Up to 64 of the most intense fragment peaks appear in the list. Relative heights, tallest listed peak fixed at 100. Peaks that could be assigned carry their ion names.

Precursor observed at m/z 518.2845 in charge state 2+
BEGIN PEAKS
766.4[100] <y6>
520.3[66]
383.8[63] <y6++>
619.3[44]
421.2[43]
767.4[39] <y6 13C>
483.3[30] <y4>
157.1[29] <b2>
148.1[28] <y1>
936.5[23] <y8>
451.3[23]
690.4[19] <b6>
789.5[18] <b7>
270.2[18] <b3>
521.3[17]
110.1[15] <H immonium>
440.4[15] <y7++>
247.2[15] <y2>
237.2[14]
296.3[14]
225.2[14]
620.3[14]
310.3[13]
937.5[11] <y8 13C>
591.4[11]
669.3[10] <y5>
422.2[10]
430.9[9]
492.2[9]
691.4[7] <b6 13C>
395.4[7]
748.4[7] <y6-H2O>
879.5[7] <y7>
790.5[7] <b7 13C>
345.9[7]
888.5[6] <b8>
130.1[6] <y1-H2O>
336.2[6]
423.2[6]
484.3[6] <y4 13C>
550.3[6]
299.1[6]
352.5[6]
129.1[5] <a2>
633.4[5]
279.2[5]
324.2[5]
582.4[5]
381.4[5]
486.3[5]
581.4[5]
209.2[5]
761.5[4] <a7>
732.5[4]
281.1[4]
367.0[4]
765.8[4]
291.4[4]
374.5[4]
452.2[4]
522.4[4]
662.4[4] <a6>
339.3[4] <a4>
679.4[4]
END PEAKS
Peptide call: VGLPWHVVE - near certain, 99%
Modified residues: none
Molecular formula: C50H74N12O12
Calculated monoisotopic mass: 1034.5549 Da
Error: -0.5 ppm
Explained intensity: 54%
Cleavages seen: 8 of 8
Protein's organism: Ruminiclostridium cellulolyticum
Specificity: one end was not made by the enzyme
Order not fixed by the main ion series: none

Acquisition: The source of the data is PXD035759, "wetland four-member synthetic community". Experimental condition: organism: Ruminiclostridium cellulolyticum + Desulfovibrio vulgaris + Methanospirillum hungatei + Methanosaeta concilii; strain: H10 + Hildenborough + JF-1 + GP6; material: cells (quad-culture cell pellet); medium: modified VM medium with 10 g/L cellulose. Protease used: trypsin. Acquisition: HCD on LTQ Orbitrap Elite. Fragment m/z values are accurate only to about 0.5.